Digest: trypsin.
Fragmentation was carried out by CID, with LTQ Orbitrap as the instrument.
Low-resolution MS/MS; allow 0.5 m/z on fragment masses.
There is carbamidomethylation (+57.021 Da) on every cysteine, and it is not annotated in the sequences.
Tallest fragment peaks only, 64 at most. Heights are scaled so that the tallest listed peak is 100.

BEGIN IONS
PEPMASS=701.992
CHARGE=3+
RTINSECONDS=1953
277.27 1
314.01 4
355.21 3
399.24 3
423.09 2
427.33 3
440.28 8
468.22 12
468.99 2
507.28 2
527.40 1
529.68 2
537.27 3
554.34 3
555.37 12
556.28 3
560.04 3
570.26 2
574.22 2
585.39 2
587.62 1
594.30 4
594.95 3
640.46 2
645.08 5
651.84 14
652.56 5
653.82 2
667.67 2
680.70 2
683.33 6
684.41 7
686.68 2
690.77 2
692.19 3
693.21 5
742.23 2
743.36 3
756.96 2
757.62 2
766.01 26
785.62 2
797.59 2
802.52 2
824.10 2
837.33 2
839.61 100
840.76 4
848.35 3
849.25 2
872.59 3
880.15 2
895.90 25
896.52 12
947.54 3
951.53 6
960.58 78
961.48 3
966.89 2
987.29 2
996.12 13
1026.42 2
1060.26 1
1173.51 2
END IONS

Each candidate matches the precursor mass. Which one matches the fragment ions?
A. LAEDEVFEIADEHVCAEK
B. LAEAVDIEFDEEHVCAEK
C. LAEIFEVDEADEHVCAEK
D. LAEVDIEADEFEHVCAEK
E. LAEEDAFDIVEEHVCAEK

C (LAEIFEVDEADEHVCAEK). Match counts for b and y ions: 9 for A, 7 for B, 16 for C, 8 for D and 7 for E.

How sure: very high, 99%
Peak assignments:
m/z 839.61: y(14)^2+
m/z 960.58: y(16)^2+
m/z 766.01: y(13)^2+
m/z 895.90: y(15)^2+
m/z 651.84: y(11)^2+
m/z 996.12: y(17)^2+
m/z 468.22: y(12)^3+
m/z 314.01: b(3)
m/z 594.30: y(10)^2+
m/z 427.33: b(4)
m/z 872.59: y(7)
m/z 743.36: y(6)
m/z 574.22: b(5)
m/z 802.52: b(7)